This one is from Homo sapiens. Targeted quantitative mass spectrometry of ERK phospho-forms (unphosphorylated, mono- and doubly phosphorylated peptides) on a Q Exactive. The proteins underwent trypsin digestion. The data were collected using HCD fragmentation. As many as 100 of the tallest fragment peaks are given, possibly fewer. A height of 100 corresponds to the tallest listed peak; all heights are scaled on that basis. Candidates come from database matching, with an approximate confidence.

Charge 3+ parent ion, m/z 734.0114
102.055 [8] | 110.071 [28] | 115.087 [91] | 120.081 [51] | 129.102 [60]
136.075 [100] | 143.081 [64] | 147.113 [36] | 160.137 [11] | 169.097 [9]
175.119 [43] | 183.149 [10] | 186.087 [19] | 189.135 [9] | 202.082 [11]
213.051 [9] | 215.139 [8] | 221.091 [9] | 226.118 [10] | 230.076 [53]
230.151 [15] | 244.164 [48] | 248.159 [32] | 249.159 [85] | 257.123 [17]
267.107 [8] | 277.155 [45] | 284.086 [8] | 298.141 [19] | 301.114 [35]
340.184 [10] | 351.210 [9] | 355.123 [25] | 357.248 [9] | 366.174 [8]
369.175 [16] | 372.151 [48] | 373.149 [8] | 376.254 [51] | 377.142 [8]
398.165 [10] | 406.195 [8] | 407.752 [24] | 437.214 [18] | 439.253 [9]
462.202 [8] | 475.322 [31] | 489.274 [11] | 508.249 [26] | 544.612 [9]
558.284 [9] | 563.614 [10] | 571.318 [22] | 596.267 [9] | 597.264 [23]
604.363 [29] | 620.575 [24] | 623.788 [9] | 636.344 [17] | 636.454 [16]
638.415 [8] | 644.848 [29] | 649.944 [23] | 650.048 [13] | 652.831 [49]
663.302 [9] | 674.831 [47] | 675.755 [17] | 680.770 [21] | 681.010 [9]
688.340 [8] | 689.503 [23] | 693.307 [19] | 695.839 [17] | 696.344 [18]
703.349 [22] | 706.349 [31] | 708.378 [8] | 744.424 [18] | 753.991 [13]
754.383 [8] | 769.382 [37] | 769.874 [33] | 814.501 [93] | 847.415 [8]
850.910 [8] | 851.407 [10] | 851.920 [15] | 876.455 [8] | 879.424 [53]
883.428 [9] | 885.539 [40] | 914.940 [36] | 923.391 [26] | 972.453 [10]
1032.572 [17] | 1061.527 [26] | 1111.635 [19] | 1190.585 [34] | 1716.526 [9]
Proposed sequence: AANDAGYFNDEM[Oxidation]APIEVKTK
Posterior probability: 99%
Error: -1.4 ppm; Matched intensity: 46%
Marked peaks: imm. E (102.055), a2 (115.087), imm. F (120.081), y1-H2O (129.102), imm. Y (136.075), b2 (143.081), y1 (147.113), y2-H2O (230.151), y2 (248.159), b3 (257.123), internal AND (301.114), internal PIE (340.184), b4-NH3 (355.123), b4 (372.151), y3 (376.254), internal FND (377.142), y7++ (407.752), internal PIEV (439.253), y4 (475.322), y5 (604.363), y12++ (695.839), y12++ isotope (696.344), y13++ (769.382), y7 (814.501), y14++ (850.910), y14++ isotope (851.407), y15++ (879.424), y8 (885.539), y16++ (914.940), y17++ (972.453), y9 (1032.572)